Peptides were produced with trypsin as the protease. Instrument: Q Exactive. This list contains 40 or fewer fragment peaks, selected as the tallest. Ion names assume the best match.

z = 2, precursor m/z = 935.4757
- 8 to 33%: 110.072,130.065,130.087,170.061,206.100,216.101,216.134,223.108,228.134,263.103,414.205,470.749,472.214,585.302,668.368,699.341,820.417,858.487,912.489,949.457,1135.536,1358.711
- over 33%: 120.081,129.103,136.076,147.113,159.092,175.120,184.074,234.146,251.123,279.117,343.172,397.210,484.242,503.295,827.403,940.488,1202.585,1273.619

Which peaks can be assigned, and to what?
y1+ +K at 147.11, y2+ +S at 234.15, y3+ +Y at 397.21, y4+ +S at 484.24, y6+ +AI at 668.37, b3+ +RAD at 343.17, b4+ +E at 472.21, b5+ +I at 585.30, b6+ +N at 699.34, b7+ +Q at 827.40, b8+ +I at 940.49, b8++ at 470.75, b10+ +FD at 1202.59, b11+ +A at 1273.62, y1-H2O+ at 129.10, y1-NH3+ at 130.09, y2-H2O+ at 216.13, a8+ at 912.49, internal IN at 228.13, internal FD at 263.10, Imm-F at 120.08, Imm-Y at 136.08

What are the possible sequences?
{"RADEINQIFDAISYSK": "99%"}

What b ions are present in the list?
b3, b4, b5, b6, b7, b8, b10 and b11.

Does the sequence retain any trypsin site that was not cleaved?
Yes; the enzyme missed 1, after R1.